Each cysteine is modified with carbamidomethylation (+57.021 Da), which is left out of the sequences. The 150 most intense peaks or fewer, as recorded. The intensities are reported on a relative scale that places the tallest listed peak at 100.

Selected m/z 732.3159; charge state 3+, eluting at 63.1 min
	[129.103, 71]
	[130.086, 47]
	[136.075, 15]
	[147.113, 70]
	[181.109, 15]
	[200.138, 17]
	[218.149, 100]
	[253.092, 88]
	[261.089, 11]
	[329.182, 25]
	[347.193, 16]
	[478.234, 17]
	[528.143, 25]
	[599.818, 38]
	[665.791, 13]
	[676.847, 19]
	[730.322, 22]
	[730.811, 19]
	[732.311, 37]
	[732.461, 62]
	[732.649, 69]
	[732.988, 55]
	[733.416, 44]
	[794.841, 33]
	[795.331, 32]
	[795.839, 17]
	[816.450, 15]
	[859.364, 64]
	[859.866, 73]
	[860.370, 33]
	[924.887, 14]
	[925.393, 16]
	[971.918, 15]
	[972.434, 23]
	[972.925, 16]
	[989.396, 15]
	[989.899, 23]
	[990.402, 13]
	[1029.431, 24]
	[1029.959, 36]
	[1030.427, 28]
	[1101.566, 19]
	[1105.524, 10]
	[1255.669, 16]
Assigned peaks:
147.113 → y1 +K
218.149 → y2 +A
347.193 → y3 +E
478.234 → y4 +M
971.918 → y15++
1029.431 → y16++ +D
253.092 → b2 +HD
528.143 → b4 +CD
665.791 → b10++
730.322 → b11++ +E
794.841 → b12++ +E
859.364 → b13++ +E
924.887 → b14++ +M
989.396 → b15++ +E
129.103 → y1-H2O
130.086 → y1-NH3
200.138 → y2-H2O
329.182 → y3-H2O
261.089 → EM internal
136.075 → immonium Y
859.866 → b13++ 13C
860.370 → b13++ 13C2
925.393 → b14++ 13C
989.899 → b15++ 13C
990.402 → b15++ 13C2
Leading candidate: HDCDLLREQYEEEMEAK, 99%
Mods: only the fixed ones; Calculated monoisotopic mass: 2193.9307 Da; Intensity explained: 60%; Cleavages seen: 10 of 16; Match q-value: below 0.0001; Observed mass: 2193.926 Da

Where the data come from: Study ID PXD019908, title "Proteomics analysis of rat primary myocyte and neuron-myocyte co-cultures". The biological source of the sample is Rattus norvegicus. The proteins were cleaved with trypsin. The instrument used was Q Exactive.